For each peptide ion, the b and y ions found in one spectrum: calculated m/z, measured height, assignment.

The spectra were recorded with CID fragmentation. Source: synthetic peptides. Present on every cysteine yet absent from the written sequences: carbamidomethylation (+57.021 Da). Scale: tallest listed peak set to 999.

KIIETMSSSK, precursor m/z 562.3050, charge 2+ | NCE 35
mz:234.145 int:17 = y(2)
mz:242.186 int:51 = b(2)
mz:270.128 int:1 = y(5)^2
mz:321.177 int:28 = y(3)
mz:355.270 int:45 = b(3)
mz:385.173 int:1 = y(7)^2
mz:402.220 int:3 = b(7)^2
mz:408.209 int:52 = y(4)
mz:441.715 int:4 = y(8)^2
mz:445.736 int:2 = b(8)^2
mz:484.313 int:46 = b(4)
mz:489.252 int:70 = b(9)^2
mz:498.258 int:13 = y(9)^2
mz:539.249 int:70 = y(5)
mz:585.361 int:18 = b(5)
mz:640.297 int:165 = y(6)
mz:716.401 int:30 = b(6)
mz:769.340 int:304 = y(7)
mz:803.433 int:28 = b(7)
mz:882.424 int:999 = y(8)
mz:890.465 int:20 = b(8)
mz:977.497 int:61 = b(9)
mz:995.508 int:610 = y(9)

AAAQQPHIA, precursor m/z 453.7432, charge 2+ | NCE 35
mz:143.081 int:92 = b(2)
mz:203.139 int:15 = y(2)
mz:214.119 int:126 = b(3)
mz:219.129 int:1 = y(4)^2
mz:283.158 int:3 = y(5)^2
mz:340.198 int:86 = y(3)
mz:342.177 int:193 = b(4)
mz:347.188 int:110 = y(6)^2
mz:352.677 int:25 = b(7)^2
mz:382.706 int:999 = y(7)^2
mz:409.219 int:142 = b(8)^2
mz:418.225 int:182 = y(8)^2
mz:437.251 int:899 = y(4)
mz:470.236 int:320 = b(5)
mz:565.309 int:471 = y(5)
mz:567.289 int:18 = b(6)
mz:693.368 int:233 = y(6)
mz:704.347 int:40 = b(7)
mz:764.405 int:353 = y(7)
mz:817.432 int:1 = b(8)
mz:835.442 int:10 = y(8)

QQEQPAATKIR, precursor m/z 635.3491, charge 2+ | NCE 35
mz:257.124 int:46 = b(2)
mz:288.203 int:71 = y(2)
mz:330.214 int:10 = y(6)^2
mz:378.740 int:100 = y(7)^2
mz:386.167 int:211 = b(3)
mz:416.298 int:71 = y(3)
mz:442.769 int:126 = y(8)^2
mz:491.751 int:16 = b(9)^2
mz:507.291 int:105 = y(9)^2
mz:514.226 int:147 = b(4)
mz:517.346 int:191 = y(4)
mz:571.320 int:601 = y(10)^2
mz:588.383 int:213 = y(5)
mz:659.420 int:50 = y(6)
mz:682.315 int:65 = b(6)
mz:753.353 int:168 = b(7)
mz:756.473 int:999 = y(7)
mz:884.531 int:240 = y(8)
mz:982.495 int:19 = b(9)
mz:1013.574 int:270 = y(9)
mz:1095.579 int:71 = b(10)
mz:1141.632 int:35 = y(10)

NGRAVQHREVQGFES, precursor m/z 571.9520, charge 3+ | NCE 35
mz:172.072 int:1 = b(2)
mz:200.109 int:4 = b(4)^2
mz:235.092 int:30 = y(2)
mz:313.672 int:6 = b(6)^2
mz:328.173 int:4 = b(3)
mz:382.161 int:24 = y(3)
mz:382.202 int:24 = b(7)^2
mz:399.210 int:5 = b(4)
mz:439.182 int:29 = y(4)
mz:460.252 int:38 = b(8)^2
mz:476.230 int:8 = y(8)^2
mz:498.278 int:14 = b(5)
mz:524.773 int:71 = b(9)^2
mz:544.760 int:35 = y(9)^2
mz:574.308 int:9 = b(10)^2
mz:626.337 int:12 = b(6)
mz:638.337 int:235 = b(11)^2
mz:658.323 int:29 = y(11)^2
mz:666.848 int:242 = b(12)^2
mz:693.842 int:3 = y(12)^2
mz:740.382 int:999 = b(13)^2
mz:763.396 int:2 = b(7)
mz:795.352 int:13 = y(7)
mz:800.403 int:1 = y(14)^2
mz:804.903 int:565 = b(14)^2
mz:919.497 int:1 = b(8)
mz:951.453 int:9 = y(8)
mz:1048.540 int:1 = b(9)
mz:1088.512 int:3 = y(9)

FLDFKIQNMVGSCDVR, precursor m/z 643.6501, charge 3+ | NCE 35
mz:195.111 int:2 = y(3)^2
mz:261.160 int:94 = b(2)
mz:274.187 int:74 = y(2)
mz:275.126 int:12 = y(4)^2
mz:318.642 int:10 = y(5)^2
mz:326.179 int:16 = b(5)^2
mz:347.153 int:25 = y(6)^2
mz:376.187 int:52 = b(3)
mz:389.214 int:27 = y(3)
mz:396.687 int:51 = y(7)^2
mz:446.750 int:14 = b(7)^2
mz:462.207 int:32 = y(8)^2
mz:503.771 int:59 = b(8)^2
mz:519.229 int:29 = y(9)^2
mz:523.255 int:58 = b(4)
mz:549.245 int:61 = y(4)
mz:569.292 int:300 = b(9)^2
mz:583.258 int:37 = y(10)^2
mz:618.826 int:447 = b(10)^2
mz:636.277 int:78 = y(5)
mz:651.350 int:38 = b(5)
mz:690.853 int:44 = b(12)^2
mz:693.298 int:778 = y(6)
mz:703.848 int:61 = y(12)^2
mz:764.434 int:43 = b(6)
mz:777.382 int:120 = y(13)^2
mz:792.367 int:294 = y(7)
mz:828.381 int:88 = b(14)^2
mz:834.895 int:999 = y(14)^2
mz:877.916 int:46 = b(15)^2
mz:891.437 int:43 = y(15)^2
mz:892.493 int:84 = b(7)
mz:923.407 int:26 = y(8)
mz:1006.536 int:40 = b(8)
mz:1037.450 int:22 = y(9)
mz:1137.576 int:52 = b(9)
mz:1165.509 int:2 = y(10)
mz:1236.645 int:19 = b(10)
mz:1278.593 int:1 = y(11)
mz:1293.666 int:1 = b(11)
mz:1380.698 int:1 = b(12)